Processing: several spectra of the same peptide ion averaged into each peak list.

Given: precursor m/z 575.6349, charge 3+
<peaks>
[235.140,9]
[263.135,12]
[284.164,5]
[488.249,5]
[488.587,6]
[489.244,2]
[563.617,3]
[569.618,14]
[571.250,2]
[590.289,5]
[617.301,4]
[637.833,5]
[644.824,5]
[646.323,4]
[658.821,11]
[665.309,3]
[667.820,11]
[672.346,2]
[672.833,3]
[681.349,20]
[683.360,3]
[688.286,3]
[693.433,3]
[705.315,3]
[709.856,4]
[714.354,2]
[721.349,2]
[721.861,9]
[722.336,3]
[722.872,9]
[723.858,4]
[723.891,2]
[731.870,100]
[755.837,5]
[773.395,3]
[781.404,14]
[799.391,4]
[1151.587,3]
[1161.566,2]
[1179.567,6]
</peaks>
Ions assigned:
284.164	y2
637.833	y10^2
681.349	y11^2
731.870	y12^2
488.249	y12^3
781.404	y13^2
263.135	b2
721.349	b12^2
672.346	y11-H2O^2
672.833	y11-NH3^2
722.872	y12-H2O^2
235.140	a2
569.618	p-H2O^3
488.587	y12^3 M+1
Leading candidate: YVTSEC[Carbamidomethyl]HRPVVLHK (prob. 90%)
Mods: carbamidomethylation on C6
Explained intensity: 66%
Bonds covered: 5 of 13
Residues the ladder does not order: E5-L12, H13-K14

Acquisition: The sample under study is from Zea mays. Fragmentation technique: CID.